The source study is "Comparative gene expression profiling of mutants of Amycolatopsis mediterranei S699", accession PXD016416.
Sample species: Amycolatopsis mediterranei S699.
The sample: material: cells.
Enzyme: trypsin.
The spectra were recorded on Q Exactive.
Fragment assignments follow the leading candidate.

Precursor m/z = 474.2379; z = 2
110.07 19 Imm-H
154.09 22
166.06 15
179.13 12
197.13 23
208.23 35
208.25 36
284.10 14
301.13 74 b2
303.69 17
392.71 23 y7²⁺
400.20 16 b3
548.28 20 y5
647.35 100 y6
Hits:
* YHVQTSGR (0.90)
Modifications: none
Calculated mass: 946.4621 Da
Intensity explained: 59%
Protein's organism: Amycolatopsis mediterranei
Neutral mass: 946.461 Da
Residues the ladder does not order: Q4-R8